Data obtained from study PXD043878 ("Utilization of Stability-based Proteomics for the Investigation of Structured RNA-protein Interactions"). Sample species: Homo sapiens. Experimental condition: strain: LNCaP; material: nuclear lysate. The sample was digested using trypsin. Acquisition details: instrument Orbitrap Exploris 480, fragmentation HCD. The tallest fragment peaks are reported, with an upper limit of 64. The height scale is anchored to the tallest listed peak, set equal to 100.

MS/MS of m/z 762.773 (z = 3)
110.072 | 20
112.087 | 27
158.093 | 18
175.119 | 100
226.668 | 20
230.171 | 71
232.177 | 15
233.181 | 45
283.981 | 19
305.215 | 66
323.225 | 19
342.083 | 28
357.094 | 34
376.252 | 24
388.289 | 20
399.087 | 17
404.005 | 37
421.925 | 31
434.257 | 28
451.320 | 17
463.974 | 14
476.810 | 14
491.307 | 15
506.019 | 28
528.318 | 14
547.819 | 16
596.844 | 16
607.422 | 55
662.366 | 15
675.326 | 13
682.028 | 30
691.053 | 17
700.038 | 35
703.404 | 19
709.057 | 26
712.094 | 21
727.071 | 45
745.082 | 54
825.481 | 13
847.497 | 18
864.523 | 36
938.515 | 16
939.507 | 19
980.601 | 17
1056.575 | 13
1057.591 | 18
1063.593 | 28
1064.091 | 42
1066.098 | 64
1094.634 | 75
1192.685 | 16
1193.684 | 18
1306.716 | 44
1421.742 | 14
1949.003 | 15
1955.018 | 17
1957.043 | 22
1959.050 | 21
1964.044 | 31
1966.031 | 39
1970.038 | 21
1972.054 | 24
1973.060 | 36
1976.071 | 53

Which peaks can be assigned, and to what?
112.087,imm. R-NH3
158.093,y1-NH3
175.119,y1
305.215,tag ion
434.257,b1
547.819,y7²⁺
596.844,b5²⁺
607.422,y2
662.366,b6²⁺
847.497,y5-NH3
864.523,y5
980.601,b3
1094.634,y7
1192.685,b5
1193.684,b5+i
1306.716,y9

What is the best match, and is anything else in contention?
[+304.2071]-EK[+304.2071]NPDMVAGEK[+304.2071]R - high

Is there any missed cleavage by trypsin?
Cleavage was missed after K2 and K11, for a total of 2.

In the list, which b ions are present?
b1, b3, b5 and b6.

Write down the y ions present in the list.
y1, y2, y5, y7 and y9.